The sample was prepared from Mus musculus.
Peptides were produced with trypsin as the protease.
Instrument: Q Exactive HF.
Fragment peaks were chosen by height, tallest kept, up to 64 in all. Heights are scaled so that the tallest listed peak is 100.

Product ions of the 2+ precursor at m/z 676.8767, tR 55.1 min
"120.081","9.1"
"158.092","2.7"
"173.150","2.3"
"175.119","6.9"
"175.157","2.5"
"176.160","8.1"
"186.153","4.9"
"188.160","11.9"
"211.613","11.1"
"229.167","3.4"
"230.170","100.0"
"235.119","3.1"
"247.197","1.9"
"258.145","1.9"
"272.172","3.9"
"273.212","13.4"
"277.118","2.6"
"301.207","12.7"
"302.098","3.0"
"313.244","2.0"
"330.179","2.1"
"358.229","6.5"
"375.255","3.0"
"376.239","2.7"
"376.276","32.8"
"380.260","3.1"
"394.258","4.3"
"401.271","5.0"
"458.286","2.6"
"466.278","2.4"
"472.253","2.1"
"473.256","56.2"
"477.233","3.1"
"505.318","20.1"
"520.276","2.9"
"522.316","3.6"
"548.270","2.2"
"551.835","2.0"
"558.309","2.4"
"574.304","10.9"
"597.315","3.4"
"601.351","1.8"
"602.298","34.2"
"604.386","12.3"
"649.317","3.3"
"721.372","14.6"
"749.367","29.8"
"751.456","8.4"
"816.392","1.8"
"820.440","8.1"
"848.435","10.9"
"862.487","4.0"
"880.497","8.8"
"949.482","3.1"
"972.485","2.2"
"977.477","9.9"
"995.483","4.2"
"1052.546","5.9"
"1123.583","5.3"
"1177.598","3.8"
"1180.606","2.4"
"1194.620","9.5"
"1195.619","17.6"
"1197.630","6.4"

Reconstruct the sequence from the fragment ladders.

Precursor m/z 676.8767 at 2+ works out to 1351.739 Da neutral mass.

y series, C-terminal residue first, counted from water plus a proton (19.018):
y1 376.276: +357.258 = K(+229.16)
y2 505.318: +129.042 = E
y3 604.386: +99.068 = V
y4 751.456: +147.070 = F
y5 880.497: +129.041 = E
y7 1052.546: +172.049 = a gap (could be D + G, in either order)
Going from the last y ion to the whole peptide (MH+): 300.20 = A with the terminal +229.16

b series, reading in from the N-terminus, initial value a proton (1.007):
b1 301.207: +300.200 = A with the terminal +229.16
b2 358.229: +57.022 = G
b3 473.256: +115.027 = D
b4 602.298: +129.042 = E
b5 749.367: +147.069 = F
b6 848.435: +99.068 = V
b7 977.477: +129.042 = E
MH+ minus water minus the last b ion: 357.26 = K(+229.16)

The matched peptide is (+229.16)-AGDEFVEK(+229.16), calculated mass 1351.739 Da.

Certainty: high
Annotation: Imm-F at 120.081, intact tag at 230.170, a1+ at 273.212, EF internal at 277.118, b1+ at 301.207, GDE internal at 302.098, b2+ at 358.229, y1+ at 376.276, b3+ at 473.256, y2+ at 505.318, a4+ at 574.304, b4+ at 602.298, y3+ at 604.386, a5+ at 721.372, b5+ at 749.367, y4+ at 751.456, a6+ at 820.440, b6+ at 848.435, y5-H2O+ at 862.487, y5+ at 880.497, a7+ at 949.482, b7+ at 977.477, y7+ at 1052.546